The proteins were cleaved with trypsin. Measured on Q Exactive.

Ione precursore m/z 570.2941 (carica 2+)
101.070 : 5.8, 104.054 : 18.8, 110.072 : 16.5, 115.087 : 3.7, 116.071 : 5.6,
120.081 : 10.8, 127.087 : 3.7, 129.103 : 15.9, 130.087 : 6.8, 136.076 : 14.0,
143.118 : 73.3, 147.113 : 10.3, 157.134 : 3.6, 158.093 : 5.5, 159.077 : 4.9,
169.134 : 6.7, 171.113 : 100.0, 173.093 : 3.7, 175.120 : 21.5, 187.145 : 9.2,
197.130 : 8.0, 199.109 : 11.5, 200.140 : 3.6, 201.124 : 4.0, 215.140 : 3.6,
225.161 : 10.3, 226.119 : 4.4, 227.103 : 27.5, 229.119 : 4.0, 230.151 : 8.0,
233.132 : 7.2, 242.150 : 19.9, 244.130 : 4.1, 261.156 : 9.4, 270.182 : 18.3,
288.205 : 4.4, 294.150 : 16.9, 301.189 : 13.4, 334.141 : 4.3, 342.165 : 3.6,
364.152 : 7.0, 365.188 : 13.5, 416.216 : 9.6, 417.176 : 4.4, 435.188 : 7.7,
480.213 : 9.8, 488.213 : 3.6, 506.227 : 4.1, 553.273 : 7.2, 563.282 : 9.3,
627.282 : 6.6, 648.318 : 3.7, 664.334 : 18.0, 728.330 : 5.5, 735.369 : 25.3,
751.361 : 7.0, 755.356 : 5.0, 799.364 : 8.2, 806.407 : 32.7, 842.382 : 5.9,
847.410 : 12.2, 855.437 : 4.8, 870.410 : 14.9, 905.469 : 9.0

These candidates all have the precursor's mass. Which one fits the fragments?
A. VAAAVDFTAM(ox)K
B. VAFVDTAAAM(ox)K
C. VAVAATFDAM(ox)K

VAVAATFDAM(ox)K (C). The b and y ions that match come to 6 for A, 4 for B and 10 for C.

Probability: 99%
What each peak is: 104.054: M immonium | 120.081: F immonium | 129.103: y1-18 | 130.087: y1-17 | 143.118: a2 | 147.113: y1 | 171.113: b2 | 173.093: int AT | 226.119: int AAT-18 | 230.151: y2-64 | 242.150: int AVA | 244.130: int AAT | 270.182: b3 | 294.150: y2 | 301.189: y3-64 | 334.141: int FDA | 364.152: int TFD | 365.188: y3 | 416.216: y4-64 | 435.188: int ATFD | 480.213: y4 | 563.282: y5-64 | 627.282: y5 | 664.334: y6-64 | 728.330: y6 | 735.369: y7-64 | 799.364: y7 | 806.407: y8-64 | 870.410: y8 | 905.469: y9-64